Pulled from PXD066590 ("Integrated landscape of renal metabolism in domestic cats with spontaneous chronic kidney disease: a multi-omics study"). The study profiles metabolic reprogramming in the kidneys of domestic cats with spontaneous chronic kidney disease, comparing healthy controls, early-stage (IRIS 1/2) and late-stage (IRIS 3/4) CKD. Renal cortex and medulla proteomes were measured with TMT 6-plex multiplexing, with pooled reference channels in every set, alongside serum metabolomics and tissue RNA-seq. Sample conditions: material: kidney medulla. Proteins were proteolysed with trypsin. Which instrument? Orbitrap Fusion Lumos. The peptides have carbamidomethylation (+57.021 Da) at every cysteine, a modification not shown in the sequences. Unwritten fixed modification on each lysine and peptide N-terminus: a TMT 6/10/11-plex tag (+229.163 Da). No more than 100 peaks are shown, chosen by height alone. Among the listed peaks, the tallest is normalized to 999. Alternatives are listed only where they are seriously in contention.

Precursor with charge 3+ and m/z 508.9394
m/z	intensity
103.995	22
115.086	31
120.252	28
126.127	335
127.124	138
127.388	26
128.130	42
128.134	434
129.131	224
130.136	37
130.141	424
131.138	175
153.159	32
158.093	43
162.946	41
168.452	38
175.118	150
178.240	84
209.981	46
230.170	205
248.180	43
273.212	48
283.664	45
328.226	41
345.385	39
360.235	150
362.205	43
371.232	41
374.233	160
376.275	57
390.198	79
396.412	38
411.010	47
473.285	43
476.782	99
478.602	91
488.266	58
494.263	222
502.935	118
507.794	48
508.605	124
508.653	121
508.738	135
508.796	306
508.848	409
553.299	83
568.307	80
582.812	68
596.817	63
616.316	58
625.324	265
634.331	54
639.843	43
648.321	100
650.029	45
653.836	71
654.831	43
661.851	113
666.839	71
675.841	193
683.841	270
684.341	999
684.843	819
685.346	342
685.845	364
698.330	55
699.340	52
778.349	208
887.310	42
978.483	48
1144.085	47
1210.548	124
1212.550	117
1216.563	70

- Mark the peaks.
  175.118 y1+ +R, 778.349 y7+, 568.307 y8++ +K, 390.198 b1+ +C, 374.233 b2++ +K, 473.285 b4++ +PT, 553.299 b5++ +C, 596.817 b6++ +S, 625.324 b7++ +G, 675.841 b8++ +T, 158.093 y1-NH3+, 616.316 b7-H2O++, 666.839 b8-H2O++, 362.205 a1+, 502.935 parent-H2O+++, 230.170 whole tag, 126.127 reporter, 127.124 reporter, 128.130 reporter, 128.134 reporter, 129.131 reporter, 130.136 reporter, 130.141 reporter, 131.138 reporter

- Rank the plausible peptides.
  1) CKPTCSGTR, 99%

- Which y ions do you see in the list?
  y1, y7 and y8.